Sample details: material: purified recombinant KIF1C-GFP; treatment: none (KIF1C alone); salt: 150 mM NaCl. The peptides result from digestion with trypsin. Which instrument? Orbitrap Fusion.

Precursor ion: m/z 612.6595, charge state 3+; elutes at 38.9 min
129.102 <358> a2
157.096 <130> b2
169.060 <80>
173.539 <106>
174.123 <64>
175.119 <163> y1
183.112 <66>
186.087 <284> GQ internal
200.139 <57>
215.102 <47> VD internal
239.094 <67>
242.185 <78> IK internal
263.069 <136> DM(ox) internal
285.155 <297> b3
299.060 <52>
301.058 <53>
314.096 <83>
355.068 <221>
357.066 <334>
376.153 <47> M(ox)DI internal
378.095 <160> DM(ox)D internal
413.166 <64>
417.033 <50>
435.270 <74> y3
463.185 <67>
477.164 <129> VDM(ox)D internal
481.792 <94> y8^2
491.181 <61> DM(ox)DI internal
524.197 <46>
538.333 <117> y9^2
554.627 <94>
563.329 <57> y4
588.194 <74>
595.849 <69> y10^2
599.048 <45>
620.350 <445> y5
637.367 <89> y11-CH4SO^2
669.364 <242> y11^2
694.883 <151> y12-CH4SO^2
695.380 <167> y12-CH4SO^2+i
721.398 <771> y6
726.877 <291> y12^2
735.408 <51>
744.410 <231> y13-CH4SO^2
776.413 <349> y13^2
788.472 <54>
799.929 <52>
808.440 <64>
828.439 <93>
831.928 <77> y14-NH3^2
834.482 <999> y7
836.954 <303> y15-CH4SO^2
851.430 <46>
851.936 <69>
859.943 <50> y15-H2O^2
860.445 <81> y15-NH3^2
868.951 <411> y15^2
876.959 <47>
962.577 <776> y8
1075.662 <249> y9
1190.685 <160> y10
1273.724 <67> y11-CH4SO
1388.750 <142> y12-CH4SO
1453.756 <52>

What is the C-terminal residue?
The residue is arginine (R).

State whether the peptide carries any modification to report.
Yes. Mods: oxidation on M6.

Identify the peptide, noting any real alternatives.
VGQVDM(ox)DIKLTGQFIR 99%

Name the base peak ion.
The peak at m/z 834.482 is y7: the last 7 residues (LTGQFIR), charge 1+.